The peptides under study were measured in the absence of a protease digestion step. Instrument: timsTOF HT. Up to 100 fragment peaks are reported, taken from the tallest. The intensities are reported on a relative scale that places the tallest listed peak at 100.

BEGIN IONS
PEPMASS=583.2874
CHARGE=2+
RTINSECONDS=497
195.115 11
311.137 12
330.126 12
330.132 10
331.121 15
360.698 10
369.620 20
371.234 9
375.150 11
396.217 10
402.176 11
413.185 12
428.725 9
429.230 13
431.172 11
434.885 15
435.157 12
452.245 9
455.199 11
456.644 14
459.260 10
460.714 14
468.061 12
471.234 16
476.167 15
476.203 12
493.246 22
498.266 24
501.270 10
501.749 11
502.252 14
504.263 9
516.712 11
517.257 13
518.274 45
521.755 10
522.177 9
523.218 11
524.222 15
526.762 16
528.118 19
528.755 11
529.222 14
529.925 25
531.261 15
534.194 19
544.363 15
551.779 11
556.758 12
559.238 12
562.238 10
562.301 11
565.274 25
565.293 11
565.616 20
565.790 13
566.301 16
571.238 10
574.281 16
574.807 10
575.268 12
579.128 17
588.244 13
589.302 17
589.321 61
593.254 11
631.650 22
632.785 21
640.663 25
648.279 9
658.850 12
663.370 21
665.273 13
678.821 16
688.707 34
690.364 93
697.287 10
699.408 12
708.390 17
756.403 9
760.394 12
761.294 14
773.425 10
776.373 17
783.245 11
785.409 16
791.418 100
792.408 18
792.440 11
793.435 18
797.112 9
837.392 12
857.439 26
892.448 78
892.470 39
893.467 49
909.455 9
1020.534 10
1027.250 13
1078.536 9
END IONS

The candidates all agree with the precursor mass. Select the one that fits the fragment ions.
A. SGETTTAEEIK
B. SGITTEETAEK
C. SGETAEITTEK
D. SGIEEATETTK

Option A: SGETTTAEEIK. Matched b and y ions by option: 10 for A, 1 for B, 6 for C and 1 for D.

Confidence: 99%
Assigned peaks:
518.274	y4
589.321	y5 +A
690.364	y6 +T
791.418	y7 +T
396.217	y7++
892.470	y8 +T
1078.536	y10 +GE
375.150	b4
476.203	b5 +T
648.279	b7 +TA
371.234	y3-H2O
502.252	y9-H2O++
531.261	y10-NH3++
559.238	b6-H2O
574.281	prec-H2O++
330.132	int AEE